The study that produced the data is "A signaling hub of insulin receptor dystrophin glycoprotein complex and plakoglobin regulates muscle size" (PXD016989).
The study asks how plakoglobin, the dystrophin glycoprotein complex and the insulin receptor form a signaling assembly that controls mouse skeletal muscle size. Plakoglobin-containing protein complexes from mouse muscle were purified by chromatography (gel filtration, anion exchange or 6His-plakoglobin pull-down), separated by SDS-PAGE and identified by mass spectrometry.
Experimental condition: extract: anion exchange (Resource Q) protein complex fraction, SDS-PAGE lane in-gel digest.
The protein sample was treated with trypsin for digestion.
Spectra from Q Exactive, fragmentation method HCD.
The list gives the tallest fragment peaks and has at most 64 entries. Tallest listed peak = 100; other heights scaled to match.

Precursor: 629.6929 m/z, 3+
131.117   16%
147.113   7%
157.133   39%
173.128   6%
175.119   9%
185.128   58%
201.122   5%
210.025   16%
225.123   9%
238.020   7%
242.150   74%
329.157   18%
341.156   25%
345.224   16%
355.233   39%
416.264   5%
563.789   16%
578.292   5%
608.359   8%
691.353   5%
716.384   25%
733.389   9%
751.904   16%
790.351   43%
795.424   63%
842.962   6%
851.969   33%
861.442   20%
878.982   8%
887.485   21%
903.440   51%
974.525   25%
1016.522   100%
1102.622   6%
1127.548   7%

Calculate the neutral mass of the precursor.
The value is 1886.057 Da, the product of (m/z − 1.00728) and 3.

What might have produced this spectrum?
IALSATDLKIQSTAEGIR, 0.90

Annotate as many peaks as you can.
157.133 → a2
173.128 → LS-CO internal
175.119 → y1
185.128 → b2
201.122 → LS internal
242.150 → IQ internal
345.224 → y3
608.359 → y11^2
716.384 → y13^2
733.389 → y7
751.904 → y14^2
795.424 → y15^2
842.962 → y16-H2O^2
851.969 → y16^2
861.442 → y8
878.982 → y17-NH3^2
887.485 → y17^2
974.525 → y9
1102.622 → y10

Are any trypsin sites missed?
Count: 1. Location: after K9.

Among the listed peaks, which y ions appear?
y1, y3, y7, y8, y9, y10, y11, y13, y14, y15, y16 and y17.